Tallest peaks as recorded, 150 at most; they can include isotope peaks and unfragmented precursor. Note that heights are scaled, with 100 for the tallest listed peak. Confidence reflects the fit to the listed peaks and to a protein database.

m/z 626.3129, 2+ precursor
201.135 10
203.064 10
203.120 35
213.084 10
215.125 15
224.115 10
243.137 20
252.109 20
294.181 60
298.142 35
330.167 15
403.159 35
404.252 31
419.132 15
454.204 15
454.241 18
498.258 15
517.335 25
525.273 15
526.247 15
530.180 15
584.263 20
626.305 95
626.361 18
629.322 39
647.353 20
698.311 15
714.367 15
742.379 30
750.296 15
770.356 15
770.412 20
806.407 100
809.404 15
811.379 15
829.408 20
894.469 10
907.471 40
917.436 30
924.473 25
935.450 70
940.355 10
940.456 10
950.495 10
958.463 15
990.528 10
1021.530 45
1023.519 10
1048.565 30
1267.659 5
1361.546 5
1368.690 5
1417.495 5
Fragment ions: 203.12 a2+, 294.18 y2+, 330.17 int. ISE, 454.24 y7++, 742.38 b6+, 770.41 y6+, 811.38 b7-H2O+, 829.41 b7+, 907.47 y7+, 940.46 b8-H2O+, 958.46 b8+, 1021.53 y8+
Top hit: MVNHFISEFK
Match confidence: 99%
PTMs: none; Chemical formula: C58H86N14O15S; Mass error: -0.4 ppm

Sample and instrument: The sample under study is from Oncorhynchus mykiss. The proteins had been digested by trypsin. For these measurements the instrument was TripleTOF 5600.